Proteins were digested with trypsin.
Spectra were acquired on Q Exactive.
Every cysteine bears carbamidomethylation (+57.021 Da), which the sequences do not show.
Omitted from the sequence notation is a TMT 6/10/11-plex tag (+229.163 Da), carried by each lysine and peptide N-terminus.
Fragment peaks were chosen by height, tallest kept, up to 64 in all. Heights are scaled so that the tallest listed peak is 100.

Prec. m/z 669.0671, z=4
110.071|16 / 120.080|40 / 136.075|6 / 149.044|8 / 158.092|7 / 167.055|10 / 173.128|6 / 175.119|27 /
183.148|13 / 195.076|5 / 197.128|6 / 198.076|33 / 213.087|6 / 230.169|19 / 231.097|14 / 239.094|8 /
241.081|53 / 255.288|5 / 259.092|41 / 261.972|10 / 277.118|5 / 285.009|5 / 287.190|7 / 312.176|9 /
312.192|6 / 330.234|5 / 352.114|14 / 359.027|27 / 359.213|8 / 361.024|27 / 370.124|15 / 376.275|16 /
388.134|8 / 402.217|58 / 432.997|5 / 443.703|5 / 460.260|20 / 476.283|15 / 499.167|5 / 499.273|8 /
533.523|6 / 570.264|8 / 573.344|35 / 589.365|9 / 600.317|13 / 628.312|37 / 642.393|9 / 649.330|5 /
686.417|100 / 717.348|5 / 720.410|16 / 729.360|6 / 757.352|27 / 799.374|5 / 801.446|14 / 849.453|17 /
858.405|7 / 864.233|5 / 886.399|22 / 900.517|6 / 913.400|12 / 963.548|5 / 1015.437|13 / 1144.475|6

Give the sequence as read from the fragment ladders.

The precursor is at m/z 669.0671, its charge is 4+, and its neutral mass is 2672.239 Da.

y ions in order from the C-terminus, measured from water plus a proton (19.018):
y1 175.119: +156.101 = R
y(n) 476.283: +301.164 = a stretch that the mass alone does not identify
y(n) 589.365: +113.082 = L/I
y(n) 686.417: +97.052 = P
y(n) 801.446: +115.029 = D
y(n) 900.517: +99.071 = V
End of the y ladder to MH+: 1772.73 = a stretch that the mass alone does not identify

b series, N-terminal residue first, counted from a proton (1.007):
b1 287.190: +286.183 = G with the terminal +229.16
b2 402.217: +115.027 = D
b3 499.273: +97.056 = P
b4 628.312: +129.039 = E
b5 757.352: +129.040 = E
b6 886.399: +129.047 = E
b7 1015.437: +129.038 = E
b8 1144.475: +129.038 = E

b 1144.475 plus y 900.517 differs from the neutral mass plus two protons by 629.26 = a stretch that the mass alone does not identify

These steps get as far as GDPEEEEE[629.26 Da]VDPL[301.164 Da]R, leaving the gaps open. I and L are not distinguished.

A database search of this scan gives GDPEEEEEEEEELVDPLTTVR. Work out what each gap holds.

EEEEL accounts for the 629.26 gap (calc. 629.254).
TTV accounts for the 301.164 gap (calc. 301.164).
Calculated mass 2672.239 Da; observed 2672.239 Da.

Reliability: near certain
Peak labels: 158.092 -> y1-NH3, 175.119 -> y1, 230.169 -> intact tag, 287.190 -> b1, 312.192 -> int(PLT), 370.124 -> int(EEE-H2O), 388.134 -> int(EEE), 402.217 -> b2, 476.283 -> y4, 499.273 -> b3, 589.365 -> y5, 600.317 -> a4, 628.312 -> b4, 686.417 -> y6, 729.360 -> a5, 757.352 -> b5, 801.446 -> y7, 858.405 -> a6, 886.399 -> b6, 900.517 -> y8, 1015.437 -> b7, 1144.475 -> b8